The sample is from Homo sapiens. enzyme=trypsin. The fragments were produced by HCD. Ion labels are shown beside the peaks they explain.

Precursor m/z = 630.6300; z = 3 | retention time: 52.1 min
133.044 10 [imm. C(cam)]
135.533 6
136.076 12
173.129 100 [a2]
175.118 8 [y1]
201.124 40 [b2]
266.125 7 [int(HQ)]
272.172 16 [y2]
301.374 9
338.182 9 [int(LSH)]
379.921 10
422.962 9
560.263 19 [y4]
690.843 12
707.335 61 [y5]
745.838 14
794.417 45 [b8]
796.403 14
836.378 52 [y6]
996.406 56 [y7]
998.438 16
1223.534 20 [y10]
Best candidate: TVLSHQGAVC[Carbamidomethyl]EFC[Carbamidomethyl]QPR with an M+1 precursor [0.85]
Mods: carbamidomethylation on C10 and carbamidomethylation on C13; Share of listed intensity explained: 81%; Organism: Homo sapiens; Residues the ladder does not order: T1-V2, L3-Q6, G7-A8, C13-Q14